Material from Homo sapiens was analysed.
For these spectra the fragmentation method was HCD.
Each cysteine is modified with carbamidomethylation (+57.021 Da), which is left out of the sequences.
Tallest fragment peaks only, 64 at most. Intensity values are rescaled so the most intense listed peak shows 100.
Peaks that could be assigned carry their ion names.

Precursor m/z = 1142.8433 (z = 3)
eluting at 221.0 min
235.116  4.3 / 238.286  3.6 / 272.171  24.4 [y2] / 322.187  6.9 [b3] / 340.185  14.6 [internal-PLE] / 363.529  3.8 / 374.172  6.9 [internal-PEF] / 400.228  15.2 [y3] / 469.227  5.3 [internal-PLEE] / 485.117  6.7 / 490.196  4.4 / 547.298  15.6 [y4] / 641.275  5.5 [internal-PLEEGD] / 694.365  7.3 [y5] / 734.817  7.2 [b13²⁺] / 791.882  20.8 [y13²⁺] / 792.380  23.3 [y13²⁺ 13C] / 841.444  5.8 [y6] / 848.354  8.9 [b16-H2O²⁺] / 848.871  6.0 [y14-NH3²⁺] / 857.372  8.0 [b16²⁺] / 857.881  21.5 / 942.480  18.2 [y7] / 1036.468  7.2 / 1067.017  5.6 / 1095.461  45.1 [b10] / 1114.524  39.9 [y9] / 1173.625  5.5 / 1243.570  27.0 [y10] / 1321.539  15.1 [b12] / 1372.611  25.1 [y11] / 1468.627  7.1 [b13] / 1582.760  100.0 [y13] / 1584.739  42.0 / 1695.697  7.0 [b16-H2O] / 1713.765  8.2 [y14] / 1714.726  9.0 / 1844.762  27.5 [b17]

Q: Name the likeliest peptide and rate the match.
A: IAHLGDDDEEPEFSSAMPLEEGDTFFFQPR (0.99)

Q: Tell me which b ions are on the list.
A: b3, b10, b12, b13, b16 and b17.

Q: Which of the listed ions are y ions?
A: y2, y3, y4, y5, y6, y7, y9, y10, y11, y13 and y14.